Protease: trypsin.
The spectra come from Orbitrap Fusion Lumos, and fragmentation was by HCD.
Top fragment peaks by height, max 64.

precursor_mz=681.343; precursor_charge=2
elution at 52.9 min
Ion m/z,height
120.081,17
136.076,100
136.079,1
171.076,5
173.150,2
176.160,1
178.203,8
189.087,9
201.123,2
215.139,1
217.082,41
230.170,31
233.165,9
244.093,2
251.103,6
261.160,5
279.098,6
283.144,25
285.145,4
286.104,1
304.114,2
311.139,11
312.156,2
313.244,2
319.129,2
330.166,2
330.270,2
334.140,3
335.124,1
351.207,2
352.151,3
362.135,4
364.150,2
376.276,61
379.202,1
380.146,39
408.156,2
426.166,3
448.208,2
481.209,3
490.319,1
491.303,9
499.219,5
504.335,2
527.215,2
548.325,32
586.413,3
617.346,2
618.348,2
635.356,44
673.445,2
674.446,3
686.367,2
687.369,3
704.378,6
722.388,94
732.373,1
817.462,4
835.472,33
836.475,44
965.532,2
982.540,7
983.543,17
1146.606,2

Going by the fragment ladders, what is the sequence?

The precursor ion (m/z 681.343, charge 2+) has a neutral mass of 1360.671 Da.

We read the y series from the C-terminus, starting from water plus a proton (19.018):
y1 376.276: +357.258 = K(+229.16)
y2 491.303: +115.027 = D
y3 548.325: +57.022 = G
y4 635.356: +87.031 = S
y5 722.388: +87.032 = S
y6 835.472: +113.084 = L/I
y7 982.540: +147.068 = F
Between the last y ion and the whole peptide (MH+): 379.14 = an unread stretch

From a start of one proton (1.007), the b ions read from the N-terminal end:
b2 217.082: +216.075 = maybe D + T, or E + S; order not shown
b3 380.146: +163.064 = Y
b4 527.215: +147.069 = F

From these steps alone: <gap 216.075>YFLSSGDK(+229.16). I and L are not distinguished.

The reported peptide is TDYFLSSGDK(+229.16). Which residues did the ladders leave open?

- TD: calculated 216.075, observed 216.075
Whole peptide: calculated 1360.671 Da, measured 1360.671.

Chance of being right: 0.99
Ion assignments:
m/z 376.276: y1
m/z 491.303: y2
m/z 548.325: y3
m/z 635.356: y4
m/z 722.388: y5
m/z 835.472: y6
m/z 982.540: y7
m/z 217.082: b2
m/z 380.146: b3
m/z 527.215: b4
m/z 617.346: y4-H2O
m/z 704.378: y5-H2O
m/z 817.462: y6-H2O
m/z 362.135: b3-H2O
m/z 189.087: a2
m/z 352.151: a3
m/z 499.219: a4
m/z 201.123: int LS
m/z 233.165: int FL-CO
m/z 251.103: int DY-CO
m/z 261.160: int FL
m/z 279.098: int DY
m/z 283.144: int YF-CO
m/z 311.139: int YF
m/z 426.166: int DYF
m/z 120.081: immonium F
m/z 136.076: immonium Y
m/z 230.170: whole tag